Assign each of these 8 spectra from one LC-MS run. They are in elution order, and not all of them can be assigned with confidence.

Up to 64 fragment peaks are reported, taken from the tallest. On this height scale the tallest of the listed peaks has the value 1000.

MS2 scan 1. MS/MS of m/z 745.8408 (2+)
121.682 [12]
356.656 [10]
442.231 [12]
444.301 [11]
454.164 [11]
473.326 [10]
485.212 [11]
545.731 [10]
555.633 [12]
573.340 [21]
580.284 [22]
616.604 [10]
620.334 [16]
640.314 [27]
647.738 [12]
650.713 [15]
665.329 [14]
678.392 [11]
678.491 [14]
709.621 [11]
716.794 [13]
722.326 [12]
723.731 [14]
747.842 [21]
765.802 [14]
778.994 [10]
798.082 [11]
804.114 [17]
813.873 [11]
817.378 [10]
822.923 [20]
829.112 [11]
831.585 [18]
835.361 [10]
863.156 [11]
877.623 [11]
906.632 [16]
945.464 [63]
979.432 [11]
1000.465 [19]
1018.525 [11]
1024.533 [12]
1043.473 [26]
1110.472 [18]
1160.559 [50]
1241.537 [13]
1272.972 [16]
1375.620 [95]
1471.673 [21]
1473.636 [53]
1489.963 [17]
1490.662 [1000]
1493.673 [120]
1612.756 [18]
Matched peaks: y3+ = 444.301, y4+ = 573.340, y7+ = 945.464, y9++ = 580.284, y11+ = 1375.620, y8-NH3+ = 1043.473, precursor+ = 1490.662
Proposed peptide: DTDVDENEERLR (fair)

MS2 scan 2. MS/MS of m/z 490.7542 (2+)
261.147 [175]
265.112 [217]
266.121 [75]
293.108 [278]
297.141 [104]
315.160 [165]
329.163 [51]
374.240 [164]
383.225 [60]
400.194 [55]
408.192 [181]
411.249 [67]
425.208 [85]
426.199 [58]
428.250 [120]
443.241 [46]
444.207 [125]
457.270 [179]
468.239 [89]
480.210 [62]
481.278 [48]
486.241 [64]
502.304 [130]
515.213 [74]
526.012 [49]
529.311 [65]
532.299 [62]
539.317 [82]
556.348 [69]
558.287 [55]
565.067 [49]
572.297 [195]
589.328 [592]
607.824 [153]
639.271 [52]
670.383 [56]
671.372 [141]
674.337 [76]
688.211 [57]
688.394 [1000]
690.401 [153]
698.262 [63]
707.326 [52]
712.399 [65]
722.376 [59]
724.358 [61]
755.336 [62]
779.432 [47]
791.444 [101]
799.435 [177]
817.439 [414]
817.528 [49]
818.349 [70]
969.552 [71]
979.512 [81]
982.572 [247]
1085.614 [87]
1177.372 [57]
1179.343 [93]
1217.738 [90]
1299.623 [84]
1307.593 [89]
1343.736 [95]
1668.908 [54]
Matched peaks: y3+ = 374.240, y4+ = 502.304, y5+ = 589.328, y6+ = 688.394, y7+ = 817.439, b2+ = 293.108, y5-NH3+ = 572.297, y6-H2O+ = 670.383, y6-NH3+ = 671.372, y7-H2O+ = 799.435, int. VSQL = 428.250, int. EVSQ = 444.207
Proposed peptide: YEVSQLKN (firm)

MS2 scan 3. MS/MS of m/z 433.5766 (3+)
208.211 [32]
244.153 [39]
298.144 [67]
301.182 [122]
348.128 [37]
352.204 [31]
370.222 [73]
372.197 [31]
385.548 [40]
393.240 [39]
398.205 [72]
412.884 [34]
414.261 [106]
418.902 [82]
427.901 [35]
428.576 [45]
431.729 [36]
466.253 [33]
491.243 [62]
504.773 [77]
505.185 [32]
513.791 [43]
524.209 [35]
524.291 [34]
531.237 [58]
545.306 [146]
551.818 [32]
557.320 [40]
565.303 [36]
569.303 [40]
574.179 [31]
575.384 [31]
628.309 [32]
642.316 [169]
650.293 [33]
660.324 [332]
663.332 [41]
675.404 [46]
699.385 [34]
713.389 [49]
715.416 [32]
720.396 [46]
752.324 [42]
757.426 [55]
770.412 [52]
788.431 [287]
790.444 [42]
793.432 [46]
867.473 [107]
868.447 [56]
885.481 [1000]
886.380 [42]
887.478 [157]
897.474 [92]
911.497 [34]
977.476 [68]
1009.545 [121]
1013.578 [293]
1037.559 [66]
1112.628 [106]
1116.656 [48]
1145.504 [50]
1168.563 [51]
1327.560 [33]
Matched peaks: y3+ = 301.182, y4+ = 414.261, y5+ = 545.306, y6+ = 660.324, y7+ = 788.431, y9+ = 1013.578, y10+ = 1112.628, b7+ = 885.481, y6-H2O+ = 642.316, y7-H2O+ = 770.412, y8-H2O+ = 867.473, b7-NH3+ = 868.447, b9-H2O+ = 1037.559, precursor-NH3+++ = 427.901
Proposed peptide: WVKPKDMLGPK (good)

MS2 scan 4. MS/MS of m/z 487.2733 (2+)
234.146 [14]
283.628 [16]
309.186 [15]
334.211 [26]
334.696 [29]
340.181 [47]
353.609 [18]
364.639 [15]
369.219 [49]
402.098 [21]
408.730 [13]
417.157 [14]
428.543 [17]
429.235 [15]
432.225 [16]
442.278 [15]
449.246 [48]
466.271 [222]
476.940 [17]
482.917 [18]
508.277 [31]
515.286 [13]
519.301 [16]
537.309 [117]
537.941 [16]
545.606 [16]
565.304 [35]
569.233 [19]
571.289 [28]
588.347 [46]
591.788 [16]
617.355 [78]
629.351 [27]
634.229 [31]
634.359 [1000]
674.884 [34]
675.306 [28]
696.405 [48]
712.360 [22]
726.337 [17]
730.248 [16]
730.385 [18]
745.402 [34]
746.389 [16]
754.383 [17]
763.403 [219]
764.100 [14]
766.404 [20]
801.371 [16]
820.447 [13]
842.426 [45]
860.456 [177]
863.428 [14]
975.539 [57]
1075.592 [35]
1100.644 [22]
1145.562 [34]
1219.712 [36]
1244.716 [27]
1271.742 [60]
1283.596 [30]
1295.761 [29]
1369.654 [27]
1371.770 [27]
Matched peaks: y3+ = 369.219, y4+ = 466.271, y5+ = 537.309, y6+ = 634.359, y7+ = 763.403, y8+ = 860.456, b3+ = 340.181, b5+ = 508.277, y4-NH3+ = 449.246, y7-H2O+ = 745.402, y7-NH3+ = 746.389, y8-H2O+ = 842.426, int. PAPPR = 519.301
Proposed peptide: LPEPAPPRP (firm)

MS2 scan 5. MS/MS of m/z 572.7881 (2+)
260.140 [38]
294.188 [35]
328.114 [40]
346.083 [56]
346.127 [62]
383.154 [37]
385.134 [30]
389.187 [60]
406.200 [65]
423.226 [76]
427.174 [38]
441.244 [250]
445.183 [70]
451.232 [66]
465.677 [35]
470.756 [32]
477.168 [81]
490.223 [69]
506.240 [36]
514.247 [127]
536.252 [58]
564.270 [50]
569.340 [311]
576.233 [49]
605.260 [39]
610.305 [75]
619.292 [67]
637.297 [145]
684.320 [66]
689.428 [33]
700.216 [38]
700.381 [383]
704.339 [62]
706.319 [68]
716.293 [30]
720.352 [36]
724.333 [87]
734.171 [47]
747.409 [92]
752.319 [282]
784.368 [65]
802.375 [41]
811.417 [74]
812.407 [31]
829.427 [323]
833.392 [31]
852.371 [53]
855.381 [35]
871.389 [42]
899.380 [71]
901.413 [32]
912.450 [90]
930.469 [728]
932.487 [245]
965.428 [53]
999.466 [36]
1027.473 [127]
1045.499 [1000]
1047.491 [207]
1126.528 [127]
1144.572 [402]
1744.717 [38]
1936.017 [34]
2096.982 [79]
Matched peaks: y3+ = 441.244, y4+ = 569.340, y5+ = 700.381, y6+ = 829.427, y7+ = 930.469, y8+ = 1045.499, b5+ = 576.233, b6+ = 704.339, y6-H2O+ = 811.417, y6-NH3+ = 812.407, y7-H2O+ = 912.450, y8-H2O+ = 1027.473, y8-H2O++ = 514.247, b4-H2O+ = 427.174, b7-H2O+ = 833.392, precursor-NH3++ = 564.270, precursor+ = 1144.572, int. MK = 260.140, int. EMKF = 536.252
Proposed peptide: VDTEMKFFK (firm)

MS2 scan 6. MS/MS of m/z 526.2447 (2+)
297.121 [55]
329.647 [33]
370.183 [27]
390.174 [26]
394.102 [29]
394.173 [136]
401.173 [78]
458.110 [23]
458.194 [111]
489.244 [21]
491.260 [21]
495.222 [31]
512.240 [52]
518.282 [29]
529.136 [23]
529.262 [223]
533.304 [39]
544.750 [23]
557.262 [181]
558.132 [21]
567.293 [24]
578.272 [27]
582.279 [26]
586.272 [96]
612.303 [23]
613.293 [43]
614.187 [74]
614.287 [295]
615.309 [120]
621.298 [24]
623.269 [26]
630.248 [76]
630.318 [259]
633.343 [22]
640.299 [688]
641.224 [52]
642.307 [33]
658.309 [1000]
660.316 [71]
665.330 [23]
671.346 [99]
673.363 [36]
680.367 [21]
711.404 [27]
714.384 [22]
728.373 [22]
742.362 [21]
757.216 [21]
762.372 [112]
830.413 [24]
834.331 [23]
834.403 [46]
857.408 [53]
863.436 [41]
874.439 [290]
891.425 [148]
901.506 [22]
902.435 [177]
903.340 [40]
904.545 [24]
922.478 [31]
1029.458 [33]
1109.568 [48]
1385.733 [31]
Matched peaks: y2+ = 297.121, y3+ = 394.173, y4+ = 495.222, b3+ = 401.173, b4+ = 458.194, b5+ = 557.262, b6+ = 658.309, b8+ = 902.435, b6-H2O+ = 640.299, a6+ = 630.318
Proposed peptide: REDGVTPFM (firm)

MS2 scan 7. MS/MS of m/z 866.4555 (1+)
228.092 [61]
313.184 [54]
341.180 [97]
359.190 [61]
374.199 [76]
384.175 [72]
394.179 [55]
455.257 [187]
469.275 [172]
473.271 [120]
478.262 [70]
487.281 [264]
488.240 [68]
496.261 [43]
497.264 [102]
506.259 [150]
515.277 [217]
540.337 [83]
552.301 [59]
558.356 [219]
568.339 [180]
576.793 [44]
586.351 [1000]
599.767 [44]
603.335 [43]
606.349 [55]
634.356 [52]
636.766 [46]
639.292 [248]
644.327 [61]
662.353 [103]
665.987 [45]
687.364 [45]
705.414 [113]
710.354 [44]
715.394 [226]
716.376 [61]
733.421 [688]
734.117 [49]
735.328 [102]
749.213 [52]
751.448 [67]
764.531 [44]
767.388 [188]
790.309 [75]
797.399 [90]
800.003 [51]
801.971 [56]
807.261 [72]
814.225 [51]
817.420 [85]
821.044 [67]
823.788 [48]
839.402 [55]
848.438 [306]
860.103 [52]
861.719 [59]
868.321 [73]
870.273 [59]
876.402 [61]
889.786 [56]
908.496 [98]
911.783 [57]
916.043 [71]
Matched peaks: y6+ = 639.292, y7+ = 767.388, b5+ = 473.271, b6+ = 586.351, b7+ = 733.421, b5-H2O+ = 455.257, b6-H2O+ = 568.339, a6+ = 558.356, precursor-H2O+ = 848.438, int. SGTI = 359.190, int. KSGT = 374.199
Proposed peptide: VKSGTIFD (good)

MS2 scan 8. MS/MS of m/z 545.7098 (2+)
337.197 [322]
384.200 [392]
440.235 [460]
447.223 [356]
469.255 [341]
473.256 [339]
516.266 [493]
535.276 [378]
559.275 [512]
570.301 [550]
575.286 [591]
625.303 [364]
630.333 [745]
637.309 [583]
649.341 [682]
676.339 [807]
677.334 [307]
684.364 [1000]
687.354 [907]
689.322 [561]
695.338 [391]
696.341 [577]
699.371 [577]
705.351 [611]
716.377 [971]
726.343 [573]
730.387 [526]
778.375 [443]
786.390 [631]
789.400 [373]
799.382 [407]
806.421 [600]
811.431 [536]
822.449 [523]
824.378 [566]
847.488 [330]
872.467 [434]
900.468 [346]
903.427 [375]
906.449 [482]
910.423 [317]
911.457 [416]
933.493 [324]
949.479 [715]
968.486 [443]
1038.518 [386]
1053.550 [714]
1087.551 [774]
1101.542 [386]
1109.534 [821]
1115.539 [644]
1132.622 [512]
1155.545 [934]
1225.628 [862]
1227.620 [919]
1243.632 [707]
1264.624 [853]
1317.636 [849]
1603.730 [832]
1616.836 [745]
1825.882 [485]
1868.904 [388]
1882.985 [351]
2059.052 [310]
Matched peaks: no assignments
Proposed peptide: none found

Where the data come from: Sample origin: Mus musculus. Dialysate: collected in capillaries, C18 ZipTip cleanup. Tissue: three-step extraction (water, acidified acetone, 0.25% formic acid). nanoElute C18 column (75 µm x 150 mm), 0.1% formic acid/acetonitrile gradient, timsTOF Pro, DDA-PASEF or PRM-PASEF. Digestion: none; peptides measured without protease treatment. Measurements were performed with timsTOF Pro as the instrument.